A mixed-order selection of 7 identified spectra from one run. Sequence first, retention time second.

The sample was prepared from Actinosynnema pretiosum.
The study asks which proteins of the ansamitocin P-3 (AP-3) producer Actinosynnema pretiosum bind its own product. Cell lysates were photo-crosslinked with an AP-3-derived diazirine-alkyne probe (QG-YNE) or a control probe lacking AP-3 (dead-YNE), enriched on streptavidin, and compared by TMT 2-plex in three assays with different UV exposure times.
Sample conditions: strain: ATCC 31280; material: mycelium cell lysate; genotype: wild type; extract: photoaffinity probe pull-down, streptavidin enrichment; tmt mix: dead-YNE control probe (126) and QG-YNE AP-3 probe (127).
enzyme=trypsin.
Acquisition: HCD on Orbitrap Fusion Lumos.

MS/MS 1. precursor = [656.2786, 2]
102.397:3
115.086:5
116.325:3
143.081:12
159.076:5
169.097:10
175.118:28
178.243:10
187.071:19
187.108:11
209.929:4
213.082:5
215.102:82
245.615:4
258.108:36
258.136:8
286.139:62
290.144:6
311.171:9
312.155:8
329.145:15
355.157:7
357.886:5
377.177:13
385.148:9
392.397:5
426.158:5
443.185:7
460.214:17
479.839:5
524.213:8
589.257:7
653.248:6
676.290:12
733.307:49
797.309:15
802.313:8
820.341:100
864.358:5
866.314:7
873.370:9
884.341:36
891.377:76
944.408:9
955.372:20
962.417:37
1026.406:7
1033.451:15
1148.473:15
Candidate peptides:
#1 VDAAASGSEM(+15.99)SDR, probability 99%
Peak assignments: 175.118 -> y1, 187.108 -> a2, 215.102 -> b2, 258.108 -> DAA internal, 286.139 -> b3, 290.144 -> y2, 329.145 -> DAAA internal, 377.177 -> y3, 460.214 -> y4-64, 524.213 -> y4, 589.257 -> y5-64, 653.248 -> y5, 676.290 -> y6-64, 733.307 -> y7-64, 797.309 -> y7, 820.341 -> y8-64, 866.314 -> y8-18, 884.341 -> y8, 891.377 -> y9-64, 955.372 -> y9, 962.417 -> y10-64, 1026.406 -> y10, 1033.451 -> y11-64, 1148.473 -> y12-64
Eluted at 13.4 min

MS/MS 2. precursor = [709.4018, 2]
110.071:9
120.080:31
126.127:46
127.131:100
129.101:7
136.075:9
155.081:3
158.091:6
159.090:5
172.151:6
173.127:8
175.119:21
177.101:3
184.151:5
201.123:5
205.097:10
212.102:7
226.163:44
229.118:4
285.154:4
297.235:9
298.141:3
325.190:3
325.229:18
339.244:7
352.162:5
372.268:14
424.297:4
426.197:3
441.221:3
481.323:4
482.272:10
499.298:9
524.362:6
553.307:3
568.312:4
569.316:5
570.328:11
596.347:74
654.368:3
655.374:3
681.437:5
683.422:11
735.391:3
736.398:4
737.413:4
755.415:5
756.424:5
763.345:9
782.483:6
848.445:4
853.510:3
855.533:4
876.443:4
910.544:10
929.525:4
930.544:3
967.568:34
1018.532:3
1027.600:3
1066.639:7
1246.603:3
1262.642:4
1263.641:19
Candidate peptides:
#1 FGFVGGAVIAPNIR, probability 99%
Peak assignments: 120.080 -> immonium F, 158.091 -> y1-17, 175.119 -> y1, 177.101 -> a2, 205.097 -> b2, 285.154 -> VGGA internal, 352.162 -> b3, 482.272 -> y4-17, 499.298 -> y4, 553.307 -> y5-17, 570.328 -> y5, 683.422 -> y6, 735.391 -> b8, 782.483 -> y7, 853.510 -> y8, 910.544 -> y9, 967.568 -> y10, 1066.639 -> y11
Eluted at 45.5 min

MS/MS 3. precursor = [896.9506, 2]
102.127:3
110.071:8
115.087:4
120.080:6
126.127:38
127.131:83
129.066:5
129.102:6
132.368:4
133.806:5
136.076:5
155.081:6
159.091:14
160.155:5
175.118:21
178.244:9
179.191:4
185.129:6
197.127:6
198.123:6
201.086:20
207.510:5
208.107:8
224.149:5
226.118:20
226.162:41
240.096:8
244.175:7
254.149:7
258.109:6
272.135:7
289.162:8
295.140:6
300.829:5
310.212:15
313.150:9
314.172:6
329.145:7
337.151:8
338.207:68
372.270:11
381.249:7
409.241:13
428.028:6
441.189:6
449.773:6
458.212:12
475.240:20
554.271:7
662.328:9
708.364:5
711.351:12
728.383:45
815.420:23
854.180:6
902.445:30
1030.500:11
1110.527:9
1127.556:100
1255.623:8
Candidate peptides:
#1 (-17.03)-QLLAEQPQSSPGVWNR, probability 99%
Peak assignments: 155.081 -> PG internal, 159.091 -> immonium W, 175.118 -> y1, 185.129 -> LA internal, 197.127 -> a2, 198.123 -> QP-28 internal, 201.086 -> AE internal, 226.118 -> QP internal, 240.096 -> EQ-18 internal, 254.149 -> PGV internal, 258.109 -> EQ internal, 272.135 -> y2-17, 289.162 -> y2, 295.140 -> PQS-18 internal, 310.212 -> a3, 313.150 -> PQS internal, 314.172 -> LAE internal, 329.145 -> AEQ internal, 338.207 -> b3, 381.249 -> a4, 409.241 -> b4, 458.212 -> y3-17, 475.240 -> y3, 554.271 -> PGVWN internal, 711.351 -> y6-17, 728.383 -> y6, 815.420 -> y7, 902.445 -> y8, 1030.500 -> y9, 1110.527 -> y10-17, 1127.556 -> y10, 1255.623 -> y11
Eluted at 45.9 min

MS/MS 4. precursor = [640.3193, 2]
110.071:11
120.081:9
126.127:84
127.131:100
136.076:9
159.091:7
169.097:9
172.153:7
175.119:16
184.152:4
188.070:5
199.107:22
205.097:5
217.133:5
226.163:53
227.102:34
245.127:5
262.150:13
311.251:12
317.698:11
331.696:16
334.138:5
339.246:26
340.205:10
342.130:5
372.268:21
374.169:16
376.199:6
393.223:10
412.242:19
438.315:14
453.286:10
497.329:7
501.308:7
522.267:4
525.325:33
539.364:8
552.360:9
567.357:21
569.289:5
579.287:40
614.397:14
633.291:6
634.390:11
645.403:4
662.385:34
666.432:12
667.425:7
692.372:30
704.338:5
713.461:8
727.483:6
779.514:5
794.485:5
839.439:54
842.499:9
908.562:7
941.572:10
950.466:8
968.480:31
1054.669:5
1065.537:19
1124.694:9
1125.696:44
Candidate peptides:
#1 VDPEFLGEFAR, probability 99%
Peak assignments: 120.081 -> immonium F, 175.119 -> y1, 334.138 -> GEF internal, 342.130 -> DPE internal, 374.169 -> PEF internal, 376.199 -> y3-17, 393.223 -> y3, 522.267 -> y4, 579.287 -> y5, 692.372 -> y6, 839.439 -> y7, 950.466 -> y8-18, 968.480 -> y8, 1065.537 -> y9
Eluted at 43.8 min

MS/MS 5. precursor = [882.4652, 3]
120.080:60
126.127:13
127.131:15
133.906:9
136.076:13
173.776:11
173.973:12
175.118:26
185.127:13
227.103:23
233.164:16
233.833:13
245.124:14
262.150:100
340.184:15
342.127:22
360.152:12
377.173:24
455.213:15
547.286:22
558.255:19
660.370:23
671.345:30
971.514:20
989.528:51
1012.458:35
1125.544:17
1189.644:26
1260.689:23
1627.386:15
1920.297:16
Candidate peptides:
#1 IAM(+15.99)PELPDELFLASLSELLAVDSR, probability 99%
Peak assignments: 120.080 -> immonium F, 175.118 -> y1, 185.127 -> b2, 227.103 -> PE internal, 245.124 -> y2-17, 262.150 -> y2, 340.184 -> PEL internal, 342.127 -> PDE internal, 360.152 -> y3-17, 377.173 -> y3, 455.213 -> ELPD internal, 547.286 -> y5, 558.255 -> b5, 660.370 -> y6, 671.345 -> b6, 971.514 -> y9-18, 989.528 -> y9, 1012.458 -> b9, 1125.544 -> b10, 1189.644 -> y11, 1260.689 -> y12
Eluted at 63.3 min

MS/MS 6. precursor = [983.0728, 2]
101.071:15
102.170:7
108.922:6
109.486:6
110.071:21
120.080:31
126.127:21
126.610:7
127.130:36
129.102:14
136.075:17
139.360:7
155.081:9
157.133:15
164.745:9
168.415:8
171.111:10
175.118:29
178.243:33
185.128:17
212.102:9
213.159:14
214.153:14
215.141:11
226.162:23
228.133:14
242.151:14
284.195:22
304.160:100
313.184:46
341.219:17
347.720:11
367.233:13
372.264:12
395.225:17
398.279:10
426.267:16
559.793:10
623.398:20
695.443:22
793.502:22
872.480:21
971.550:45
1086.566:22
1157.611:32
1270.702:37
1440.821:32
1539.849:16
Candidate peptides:
#1 LAQLVAVLADVGVLALDER, probability 99%
Peak assignments: 101.071 -> immonium Q, 157.133 -> a2, 171.111 -> VA internal, 175.118 -> y1, 185.128 -> b2, 213.159 -> LV internal, 214.153 -> QL-28 internal, 242.151 -> QL internal, 284.195 -> LVA internal, 304.160 -> y2, 313.184 -> b3, 341.219 -> QLV internal, 426.267 -> b4, 695.443 -> b7, 872.480 -> y8, 971.550 -> y9, 1086.566 -> y10, 1157.611 -> y11, 1270.702 -> y12, 1440.821 -> y14, 1539.849 -> y15
Eluted at 62.0 min

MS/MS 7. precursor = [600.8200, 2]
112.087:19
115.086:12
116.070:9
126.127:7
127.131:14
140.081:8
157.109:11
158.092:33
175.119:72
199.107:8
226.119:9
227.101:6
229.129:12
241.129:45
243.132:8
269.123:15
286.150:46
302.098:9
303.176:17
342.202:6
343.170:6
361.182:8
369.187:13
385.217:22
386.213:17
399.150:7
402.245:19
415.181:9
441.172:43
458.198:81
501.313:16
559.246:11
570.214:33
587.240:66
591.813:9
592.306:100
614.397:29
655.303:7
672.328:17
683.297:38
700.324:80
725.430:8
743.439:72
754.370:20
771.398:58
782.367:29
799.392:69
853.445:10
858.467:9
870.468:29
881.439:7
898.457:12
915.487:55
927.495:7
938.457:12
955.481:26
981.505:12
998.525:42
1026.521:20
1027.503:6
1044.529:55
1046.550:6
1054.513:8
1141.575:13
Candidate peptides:
#1 REGDELVVGAR, probability 99%
Peak assignments: 112.087 -> immonium R-17, 157.109 -> y1-18, 158.092 -> y1-17, 175.119 -> y1, 229.129 -> y2-17, 243.132 -> EL internal, 269.123 -> b2-17, 286.150 -> b2, 302.098 -> EGD internal, 303.176 -> y3, 342.202 -> ELV internal, 343.170 -> b3, 385.217 -> y4-17, 402.245 -> y4, 415.181 -> GDEL internal, 441.172 -> b4-17, 458.198 -> b4, 501.313 -> y5, 559.246 -> a5, 570.214 -> b5-17, 587.240 -> b5, 591.813 -> precursor-18^2, 592.306 -> precursor-17^2, 614.397 -> y6, 672.328 -> a6, 683.297 -> b6-17, 700.324 -> b6, 725.430 -> y7-18, 743.439 -> y7, 771.398 -> a7, 782.367 -> b7-17, 799.392 -> b7, 858.467 -> y8, 870.468 -> a8, 881.439 -> b8-17, 898.457 -> b8, 915.487 -> y9, 938.457 -> b9-17, 955.481 -> b9, 998.525 -> a10, 1026.521 -> b10, 1027.503 -> y10-17, 1044.529 -> y10
Eluted at 20.1 min